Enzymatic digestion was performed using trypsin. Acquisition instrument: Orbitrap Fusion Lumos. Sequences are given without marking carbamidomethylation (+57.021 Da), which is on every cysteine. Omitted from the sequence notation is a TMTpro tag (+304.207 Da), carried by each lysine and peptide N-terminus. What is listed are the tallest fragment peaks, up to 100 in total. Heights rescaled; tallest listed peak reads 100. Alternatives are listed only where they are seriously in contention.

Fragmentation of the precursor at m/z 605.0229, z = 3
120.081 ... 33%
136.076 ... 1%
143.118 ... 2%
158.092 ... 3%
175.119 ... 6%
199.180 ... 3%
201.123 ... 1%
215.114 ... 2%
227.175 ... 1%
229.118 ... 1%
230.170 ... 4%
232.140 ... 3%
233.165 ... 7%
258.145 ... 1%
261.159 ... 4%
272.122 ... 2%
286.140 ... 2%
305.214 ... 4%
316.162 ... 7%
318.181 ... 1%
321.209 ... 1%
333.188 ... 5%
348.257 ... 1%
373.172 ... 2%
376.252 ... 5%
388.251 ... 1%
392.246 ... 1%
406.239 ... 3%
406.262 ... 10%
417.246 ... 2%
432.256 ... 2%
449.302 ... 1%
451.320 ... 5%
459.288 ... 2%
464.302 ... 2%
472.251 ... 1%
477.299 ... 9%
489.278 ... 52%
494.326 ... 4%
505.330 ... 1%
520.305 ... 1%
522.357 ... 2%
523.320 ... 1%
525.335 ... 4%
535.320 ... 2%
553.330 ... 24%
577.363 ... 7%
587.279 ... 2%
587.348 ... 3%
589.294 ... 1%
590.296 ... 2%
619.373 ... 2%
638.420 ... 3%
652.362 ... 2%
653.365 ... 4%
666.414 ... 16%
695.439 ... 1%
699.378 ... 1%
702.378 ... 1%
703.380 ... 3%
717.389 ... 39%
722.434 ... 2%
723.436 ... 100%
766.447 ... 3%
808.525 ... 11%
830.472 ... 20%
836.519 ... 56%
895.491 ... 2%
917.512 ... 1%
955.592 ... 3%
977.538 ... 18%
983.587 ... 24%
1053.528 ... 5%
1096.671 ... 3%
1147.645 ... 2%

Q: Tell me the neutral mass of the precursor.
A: It comes to 1812.047 Da, via (m/z − 1.00728) × 3.

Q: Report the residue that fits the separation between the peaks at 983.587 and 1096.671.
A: The gap comes to 113.084. The residue that fits is leucine or isoleucine (L/I), residue mass 113.084.

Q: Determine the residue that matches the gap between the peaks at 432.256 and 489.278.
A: Difference 57.022, in line with glycine (G) (residue mass 57.021).

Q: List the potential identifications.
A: TFIGIFLIDGVTGR (firm)

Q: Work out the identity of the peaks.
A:
mz,ion
120.08,imm F
158.09,y(1)-NH3
175.12,y(1)
199.18,LI-CO internal
201.12,VT internal
215.11,y(2)-NH3
227.18,LI internal
229.12,ID internal
232.14,y(2)
233.17,FI-CO internal
258.15,GVT internal
261.16,FI internal
272.12,DGV internal
286.14,IDG internal
305.21,whole tag
316.16,y(3)-NH3
318.18,FIG internal
333.19,y(3)
373.17,DGVT internal
406.26,b(1)
432.26,y(4)
472.25,y(5)-NH3
489.28,y(5)
525.34,a(2)
535.32,b(2)-H2O
553.33,b(2)
587.28,y(6)-NH3
638.42,a(3)
666.41,b(3)
695.44,a(4)
699.38,y(7)-H2O
717.39,y(7)
723.44,b(4)
808.53,a(5)
830.47,y(8)
836.52,b(5)
955.59,a(6)
977.54,y(9)
983.59,b(6)
1096.67,b(7)
1147.65,y(11)
Probably co-isolated: FAELETILGDIER, charge 3, m/z 604.00; its peaks: y(3) 417.25, b(2) 523.32, y(5) 589.29, b(3) 652.36, y(6) 702.38